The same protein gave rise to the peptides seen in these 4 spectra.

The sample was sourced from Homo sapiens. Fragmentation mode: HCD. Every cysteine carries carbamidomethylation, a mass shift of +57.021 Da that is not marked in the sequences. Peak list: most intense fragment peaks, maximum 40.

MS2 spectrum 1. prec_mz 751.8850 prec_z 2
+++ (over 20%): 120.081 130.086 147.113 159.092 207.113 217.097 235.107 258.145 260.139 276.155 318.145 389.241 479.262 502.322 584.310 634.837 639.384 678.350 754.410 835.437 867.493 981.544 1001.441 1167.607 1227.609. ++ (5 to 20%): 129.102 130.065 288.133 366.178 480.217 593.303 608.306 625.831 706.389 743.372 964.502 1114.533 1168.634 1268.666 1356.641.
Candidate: FSTWNLDHIIEK, 99%
Ions assigned: {"imm(F)": 120.08, "y1-H2O": 129.10, "y1-NH3": 130.09, "y1": 147.11, "imm(W)": 159.09, "a2": 207.11, "b2-H2O": 217.10, "b2": 235.11, "y2-H2O": 258.15, "int TW-CO": 260.14, "y2": 276.16, "int TW": 288.13, "b3-H2O": 318.15, "int LDH": 366.18, "y3": 389.24, "int LDHI": 479.26, "int NLDH": 480.22, "y4": 502.32, "y9²⁺": 584.31, "y10-H2O²⁺": 625.83, "y10²⁺": 634.84, "y5": 639.38, "y11²⁺": 678.35, "precursor-NH3²⁺": 743.37, "y6": 754.41, "y7": 867.49, "y8-NH3": 964.50, "y8": 981.54, "b8": 1001.44, "b9": 1114.53, "y9": 1167.61, "b10": 1227.61, "y10": 1268.67, "b11": 1356.64}

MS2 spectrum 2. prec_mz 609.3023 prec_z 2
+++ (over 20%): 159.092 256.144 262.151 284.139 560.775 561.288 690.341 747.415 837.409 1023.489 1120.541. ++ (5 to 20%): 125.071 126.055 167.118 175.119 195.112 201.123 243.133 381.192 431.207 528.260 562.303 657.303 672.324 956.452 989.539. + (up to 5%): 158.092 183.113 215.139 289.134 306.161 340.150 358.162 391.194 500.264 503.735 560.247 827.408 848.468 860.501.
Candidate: PPWFEGLESR, 99%
Ions assigned: {"y1-NH3": 158.09, "imm(W)": 159.09, "a2": 167.12, "y1": 175.12, "b2": 195.11, "int LE-CO": 215.14, "int LE": 243.13, "int PW-CO": 256.14, "y2": 262.15, "int PW": 284.14, "b3": 381.19, "y3": 391.19, "int PWF": 431.21, "a4": 500.26, "y8-NH3²⁺": 503.74, "b4": 528.26, "int PWFE": 560.25, "y9²⁺": 560.78, "b5": 657.30, "y6-H2O": 672.32, "y6": 690.34, "b7": 827.41, "y7": 837.41, "b8": 956.45, "y8": 1023.49, "y9": 1120.54}

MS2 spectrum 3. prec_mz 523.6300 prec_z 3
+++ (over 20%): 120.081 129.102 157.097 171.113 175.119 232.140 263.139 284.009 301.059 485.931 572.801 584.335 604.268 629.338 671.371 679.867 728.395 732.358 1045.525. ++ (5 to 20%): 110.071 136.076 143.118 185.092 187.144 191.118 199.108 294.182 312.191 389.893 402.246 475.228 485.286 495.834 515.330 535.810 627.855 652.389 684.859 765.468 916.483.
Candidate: IPTLVEAIKEQDGR, 90%
Ions assigned: {"y1": 175.12, "y2": 232.14, "b3-H2O": 294.18, "b3": 312.19, "y4": 475.23, "y13³⁺": 485.93, "y10²⁺": 572.80, "y5": 604.27, "y11²⁺": 629.34, "y12²⁺": 679.87, "y13²⁺": 728.40, "y6": 732.36, "y8": 916.48, "y9": 1045.53}

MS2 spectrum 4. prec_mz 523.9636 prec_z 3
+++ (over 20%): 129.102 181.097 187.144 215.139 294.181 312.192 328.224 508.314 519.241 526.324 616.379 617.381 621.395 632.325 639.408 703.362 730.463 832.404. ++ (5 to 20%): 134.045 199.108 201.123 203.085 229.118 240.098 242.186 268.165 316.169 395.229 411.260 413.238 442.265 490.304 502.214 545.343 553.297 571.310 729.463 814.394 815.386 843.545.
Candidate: TIIPTLVEAIKEQD, 99%
Ions assigned: {"y1": 134.05, "int PT-H2O": 181.10, "a2": 187.14, "int PT": 199.11, "int VE-CO": 201.12, "b2": 215.14, "int VE": 229.12, "int IK": 242.19, "int IPT-H2O": 294.18, "int IPT": 312.19, "b3": 328.22, "int PTLV": 411.26, "int LVEA": 413.24, "int EAIK": 442.27, "y4-NH3": 502.21, "b5-H2O": 508.31, "y4": 519.24, "b5": 526.32, "b6-H2O": 621.40, "y5": 632.33, "b6": 639.41, "y6": 703.36, "y7-H2O": 814.39, "y7": 832.40}

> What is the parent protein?
DNA fragmentation factor subunit beta (DFFB, O76075).

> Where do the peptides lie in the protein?
PPWFEGLESR (139-148), FSTWNLDHIIEK (253-264), TIIPTLVEAIKEQD (267-280), IPTLVEAIKEQDGR (269-282).

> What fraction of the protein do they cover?
11% coverage, from 38 of 338 residues.